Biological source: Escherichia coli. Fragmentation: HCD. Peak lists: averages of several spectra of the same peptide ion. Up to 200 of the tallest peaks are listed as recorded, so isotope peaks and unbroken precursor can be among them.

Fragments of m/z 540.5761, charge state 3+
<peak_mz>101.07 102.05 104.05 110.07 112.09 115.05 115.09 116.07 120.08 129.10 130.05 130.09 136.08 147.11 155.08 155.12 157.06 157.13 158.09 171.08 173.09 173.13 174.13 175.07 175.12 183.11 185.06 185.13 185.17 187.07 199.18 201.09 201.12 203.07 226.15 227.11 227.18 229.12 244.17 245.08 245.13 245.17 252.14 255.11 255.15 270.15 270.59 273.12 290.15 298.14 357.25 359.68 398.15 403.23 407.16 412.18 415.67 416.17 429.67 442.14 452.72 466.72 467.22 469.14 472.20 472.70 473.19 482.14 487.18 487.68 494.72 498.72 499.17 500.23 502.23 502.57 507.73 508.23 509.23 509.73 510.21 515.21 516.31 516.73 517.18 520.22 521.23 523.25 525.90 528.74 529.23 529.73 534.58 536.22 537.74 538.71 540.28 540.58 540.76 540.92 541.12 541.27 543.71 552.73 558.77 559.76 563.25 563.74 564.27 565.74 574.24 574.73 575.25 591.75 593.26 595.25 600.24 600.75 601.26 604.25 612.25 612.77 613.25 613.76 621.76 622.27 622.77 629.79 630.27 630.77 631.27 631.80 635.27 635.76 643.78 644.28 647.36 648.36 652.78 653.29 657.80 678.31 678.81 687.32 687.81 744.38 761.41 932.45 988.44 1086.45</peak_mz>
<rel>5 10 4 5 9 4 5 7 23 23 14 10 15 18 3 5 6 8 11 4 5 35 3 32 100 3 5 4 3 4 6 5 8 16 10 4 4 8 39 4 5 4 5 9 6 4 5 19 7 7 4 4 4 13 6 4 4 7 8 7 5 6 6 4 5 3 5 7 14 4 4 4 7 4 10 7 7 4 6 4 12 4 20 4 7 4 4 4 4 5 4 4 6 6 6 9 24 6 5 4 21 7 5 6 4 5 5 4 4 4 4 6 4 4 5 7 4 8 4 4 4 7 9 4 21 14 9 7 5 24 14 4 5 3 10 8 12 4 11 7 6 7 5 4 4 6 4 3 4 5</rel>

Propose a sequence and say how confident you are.
* DSLGETAFNMLLDR plus a potassium ion in place of a proton (+37.956 Da), site not determined [99%]

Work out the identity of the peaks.
imm. M (104.05) | imm. R-NH3 (112.09) | imm. F (120.08) | y(1)-NH3+ (158.09) | a(2)+ (175.07) | y(1)+ (175.12) | b(2)-H2O+ (185.06) | b(2)+ (203.07) | y(2)-NH3+ (273.12) | y(2)+ (290.15) | b(3)-H2O+ (298.14) | y(3)+ (403.23) | y(13)+++ (502.23) | y(13)+++ iso1 (502.57) | y(4)+ (516.31) | prec-H2O+++ (534.58) | prec+++ (540.58) | prec+++ iso1 (540.92) | y(11)-H2O++ (643.78) | y(11)-H2O++ iso1 (644.28) | y(5)+ (647.36) | y(5)+ iso1 (648.36) | y(6)-NH3+ (744.38) | y(6)+ (761.41)